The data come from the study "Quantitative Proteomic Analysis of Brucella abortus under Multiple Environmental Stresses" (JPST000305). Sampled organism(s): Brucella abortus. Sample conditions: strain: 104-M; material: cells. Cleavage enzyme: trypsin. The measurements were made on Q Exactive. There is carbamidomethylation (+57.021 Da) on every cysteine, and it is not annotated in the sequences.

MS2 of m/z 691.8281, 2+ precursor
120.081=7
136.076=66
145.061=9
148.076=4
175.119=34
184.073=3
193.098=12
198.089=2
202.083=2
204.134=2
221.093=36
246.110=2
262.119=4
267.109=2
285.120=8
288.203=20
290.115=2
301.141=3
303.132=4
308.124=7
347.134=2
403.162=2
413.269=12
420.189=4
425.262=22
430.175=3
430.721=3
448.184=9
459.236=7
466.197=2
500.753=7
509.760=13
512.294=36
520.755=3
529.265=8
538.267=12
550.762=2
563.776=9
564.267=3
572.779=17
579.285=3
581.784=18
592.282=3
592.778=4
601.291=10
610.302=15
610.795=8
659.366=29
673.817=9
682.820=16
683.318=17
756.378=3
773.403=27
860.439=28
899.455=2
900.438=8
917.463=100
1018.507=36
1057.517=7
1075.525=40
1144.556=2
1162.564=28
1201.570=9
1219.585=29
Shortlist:
1. YGSGTGSNFSHLR (prob. 0.99)
PTMs: none
Chemical formula: C59H87N19O20
Monoisotopic mass: 1381.6375 Da
Precursor error: +3.0 ppm
Explained intensity: 90%
From protein: Vitamin B12-dependent ribonucleotide reductase (BruAb1_1048, Q57D87)
Fragment ions: {"y_8": 917.463, "immonium Y": 136.076, "y_10": 1075.525, "b_2": 221.093, "y_9": 1018.507, "y_4": 512.294, "y_1": 175.119, "y_5": 659.366, "y_12": 1219.585, "y_7": 860.439, "y_11": 1162.564, "y_6": 773.403, "y_3": 425.262, "y_2": 288.203, "y_11^2": 581.784, "prec-NH3^2": 683.318, "y_11-H2O^2": 572.779, "prec-H2O^2": 682.820, "y_12^2": 610.302, "y_9^2": 509.760, "y_10^2": 538.267, "a_2": 193.098, "y_12-H2O^2": 601.291, "b_5-H2O": 448.184, "y_12-H2O": 1201.570, "int GS": 145.061, "y_8-NH3": 900.438, "y_10-H2O^2": 529.265, "b_3": 308.124, "y_8^2": 459.236, "y_9-H2O^2": 500.753, "y_10-H2O": 1057.517, "immonium F": 120.081, "int GSGT": 303.132, "int NF": 262.119, "y_7^2": 430.721, "y_6-NH3": 756.378, "int SN-H2O": 184.073, "int SGT": 246.110, "y_11-H2O": 1144.556, "b_3-H2O": 290.115, "y_8-H2O": 899.455, "b_4-H2O": 347.134, "b_5": 466.197, "int SN": 202.083}